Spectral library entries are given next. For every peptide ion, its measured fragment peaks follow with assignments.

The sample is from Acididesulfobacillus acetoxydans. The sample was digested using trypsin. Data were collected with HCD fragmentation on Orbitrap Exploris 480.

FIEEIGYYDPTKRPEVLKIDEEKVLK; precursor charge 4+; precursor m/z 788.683
mz=102.056 abundance=4 id=immonium E
mz=104.054 abundance=4
mz=107.209 abundance=4
mz=120.082 abundance=55 id=immonium F
mz=120.092 abundance=4
mz=129.103 abundance=22 id=y1-H2O
mz=136.077 abundance=15 id=immonium Y
mz=147.114 abundance=9 id=y1
mz=175.120 abundance=5
mz=193.098 abundance=4
mz=215.141 abundance=6 id=int. IE-CO
mz=231.099 abundance=4 id=int. EE-CO
mz=233.166 abundance=100 id=a2
mz=241.084 abundance=4 id=int. EE-H2O
mz=243.135 abundance=5 id=int. IE
mz=259.094 abundance=23 id=int. EE
mz=260.197 abundance=10 id=y2
mz=261.161 abundance=36 id=b2
mz=326.175 abundance=4 id=int. PEV
mz=354.169 abundance=4 id=int. IEE-H2O
mz=372.178 abundance=13 id=int. IEE
mz=390.206 abundance=16 id=b3
mz=411.191 abundance=4
mz=429.205 abundance=4
mz=487.367 abundance=3 id=y4
mz=491.249 abundance=6
mz=519.247 abundance=28 id=b4
mz=547.285 abundance=5
mz=632.338 abundance=5 id=b5
mz=660.371 abundance=4
mz=666.343 abundance=4
mz=674.739 abundance=20 id=y17³⁺
mz=679.396 abundance=5
mz=679.738 abundance=9
mz=713.091 abundance=4 id=y18³⁺
mz=713.759 abundance=4
mz=719.144 abundance=4
mz=719.391 abundance=6
mz=721.721 abundance=4
mz=745.450 abundance=5 id=y6
mz=754.401 abundance=4
mz=761.420 abundance=9
mz=762.409 abundance=8
mz=767.443 abundance=17 id=y19³⁺
mz=767.768 abundance=20
mz=771.363 abundance=7
mz=774.430 abundance=4
mz=779.928 abundance=4
mz=780.415 abundance=5
mz=782.429 abundance=4
mz=782.749 abundance=5
mz=784.165 abundance=4
mz=792.105 abundance=11
mz=792.428 abundance=14
mz=792.752 abundance=4
mz=821.470 abundance=4
mz=821.796 abundance=11 id=y20³⁺
mz=822.127 abundance=19 id=y20³⁺ isotope
mz=831.465 abundance=4
mz=834.797 abundance=6
mz=835.126 abundance=10
mz=840.480 abundance=4
mz=840.806 abundance=79 id=y21³⁺
mz=860.478 abundance=9 id=y7
mz=872.474 abundance=3
mz=878.496 abundance=31 id=y22³⁺
mz=878.827 abundance=55 id=y22³⁺ isotope
mz=882.011 abundance=7
mz=892.471 abundance=5
mz=906.945 abundance=4
mz=907.448 abundance=7
mz=915.509 abundance=9
mz=921.515 abundance=19 id=y23³⁺
mz=933.494 abundance=4
mz=938.548 abundance=8
mz=951.017 abundance=4
mz=958.523 abundance=15
mz=958.853 abundance=30
mz=960.499 abundance=4 id=b16-H2O²⁺
mz=962.419 abundance=4
mz=964.001 abundance=4
mz=964.525 abundance=50 id=y24³⁺
mz=964.859 abundance=97 id=b24³⁺
mz=973.566 abundance=11 id=y8
mz=984.544 abundance=4
mz=1002.558 abundance=13 id=b25³⁺
mz=1002.879 abundance=5
mz=1011.609 abundance=35 id=y17²⁺
mz=1069.129 abundance=9 id=y18²⁺
mz=1069.622 abundance=14 id=y18²⁺ isotope
mz=1077.575 abundance=4
mz=1081.557 abundance=4 id=b18-NH3²⁺
mz=1131.104 abundance=5
mz=1150.657 abundance=13 id=y19²⁺
mz=1187.637 abundance=7
mz=1232.176 abundance=4 id=y20²⁺
mz=1232.697 abundance=4
mz=1260.698 abundance=11 id=y21²⁺
mz=1261.199 abundance=22 id=y21²⁺ isotope
mz=1317.210 abundance=5
Probability: 0.99